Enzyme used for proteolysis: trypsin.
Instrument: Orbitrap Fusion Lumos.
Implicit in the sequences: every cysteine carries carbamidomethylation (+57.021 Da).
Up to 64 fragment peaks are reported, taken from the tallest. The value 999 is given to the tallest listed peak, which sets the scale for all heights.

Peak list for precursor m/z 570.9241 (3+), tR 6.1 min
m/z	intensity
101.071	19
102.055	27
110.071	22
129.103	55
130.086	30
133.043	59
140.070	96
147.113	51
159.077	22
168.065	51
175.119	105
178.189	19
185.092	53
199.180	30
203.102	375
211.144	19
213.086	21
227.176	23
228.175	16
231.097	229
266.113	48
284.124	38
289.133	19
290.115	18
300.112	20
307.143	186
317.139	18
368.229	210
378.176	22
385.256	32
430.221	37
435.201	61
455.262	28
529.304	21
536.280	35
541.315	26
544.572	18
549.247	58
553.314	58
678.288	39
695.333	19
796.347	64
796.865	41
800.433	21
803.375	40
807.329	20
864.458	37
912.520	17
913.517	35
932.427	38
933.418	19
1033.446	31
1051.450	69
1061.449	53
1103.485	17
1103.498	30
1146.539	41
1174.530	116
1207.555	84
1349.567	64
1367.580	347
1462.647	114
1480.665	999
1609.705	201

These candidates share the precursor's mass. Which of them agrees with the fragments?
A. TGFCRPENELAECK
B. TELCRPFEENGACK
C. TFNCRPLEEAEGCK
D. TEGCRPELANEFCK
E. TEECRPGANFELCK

Chosen: B (TELCRPFEENGACK).

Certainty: 99%
Peak annotations:
mz,ion
147.113,y1
307.143,y2
378.176,y3
435.201,y4
549.247,y5
678.288,y6
807.329,y7
1051.450,y9
1207.555,y10
1367.580,y11
1480.665,y12
1609.705,y13
231.097,b2
129.103,y1-H2O
130.086,y1-NH3
289.133,y2-H2O
290.115,y2-NH3
1033.446,y9-H2O
1349.567,y11-H2O
1462.647,y12-H2O
796.347,y13-H2O++
213.086,b2-H2O
203.102,a2
317.139,int(CR)
430.221,int(LCR)
102.055,imm E
133.043,imm C(cam)